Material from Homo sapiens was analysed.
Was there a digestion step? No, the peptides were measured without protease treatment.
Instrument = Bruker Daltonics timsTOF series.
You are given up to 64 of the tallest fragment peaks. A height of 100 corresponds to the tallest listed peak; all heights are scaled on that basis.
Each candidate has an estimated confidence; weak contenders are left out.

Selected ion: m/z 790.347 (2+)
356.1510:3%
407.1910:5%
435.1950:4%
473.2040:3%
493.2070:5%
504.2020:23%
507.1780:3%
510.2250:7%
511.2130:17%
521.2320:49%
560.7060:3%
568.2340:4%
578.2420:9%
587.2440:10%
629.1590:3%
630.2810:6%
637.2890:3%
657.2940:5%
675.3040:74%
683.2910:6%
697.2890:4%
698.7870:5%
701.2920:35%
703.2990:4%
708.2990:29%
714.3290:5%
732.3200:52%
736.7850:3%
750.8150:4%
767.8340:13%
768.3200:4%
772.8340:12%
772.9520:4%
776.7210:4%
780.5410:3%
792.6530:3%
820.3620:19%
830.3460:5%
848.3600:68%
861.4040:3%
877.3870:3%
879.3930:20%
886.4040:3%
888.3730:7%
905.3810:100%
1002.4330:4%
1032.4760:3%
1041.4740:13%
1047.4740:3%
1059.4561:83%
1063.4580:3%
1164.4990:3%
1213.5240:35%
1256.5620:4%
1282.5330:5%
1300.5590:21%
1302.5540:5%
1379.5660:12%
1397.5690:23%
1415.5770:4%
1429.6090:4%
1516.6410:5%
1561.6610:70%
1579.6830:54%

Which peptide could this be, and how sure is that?
DSRGGGGNFGPGPGSNF
Confidence: 99%

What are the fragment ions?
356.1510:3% int. PGSN
407.1910:5% none
435.1950:4% none
473.2040:3% b(5)
493.2070:5% b(11)-NH3^2
504.2020:23% y(5)-NH3
507.1780:3% none
510.2250:7% int. PGPGSN
511.2130:17% none
521.2320:49% y(5)
560.7060:3% none
568.2340:4% none
578.2420:9% none
587.2440:10% b(7)
629.1590:3% none
630.2810:6% none
637.2890:3% none
657.2940:5% y(7)-H2O
675.3040:74% y(7)
683.2910:6% none
697.2890:4% none
698.7870:5% none
701.2920:35% b(8)
703.2990:4% none
708.2990:29% none
714.3290:5% none
732.3200:52% y(8)
736.7850:3% none
750.8150:4% none
767.8340:13% none
768.3200:4% none
772.8340:12% none
772.9520:4% none
776.7210:4% none
780.5410:3% none
792.6530:3% none
820.3620:19% a(9)
830.3460:5% b(9)-H2O
848.3600:68% b(9)
861.4040:3% none
877.3870:3% a(10)
879.3930:20% y(9)
886.4040:3% none
888.3730:7% none
905.3810:100% b(10)
1002.4330:4% b(11)
1032.4760:3% none
1041.4740:13% none
1047.4740:3% none
1059.4561:83% b(12)
1063.4580:3% none
1164.4990:3% y(13)
1213.5240:35% b(14)
1256.5620:4% none
1282.5330:5% none
1300.5590:21% b(15)
1302.5540:5% none
1379.5660:12% none
1397.5690:23% b(16)-NH3
1415.5770:4% none
1429.6090:4% none
1516.6410:5% none
1561.6610:70% none
1579.6830:54% prec

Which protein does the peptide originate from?
Heterogeneous nuclear ribonucleoproteins A2/B1 (HNRNPA2B1, P22626), residues 211 to 227.

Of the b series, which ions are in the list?
b5, b7, b8, b9, b10, b11, b12, b14 and b15.

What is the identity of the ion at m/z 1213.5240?
m/z 1213.5240 is b(14): the first 14 residues (DSRGGGGNFGPGPG), charge 1+.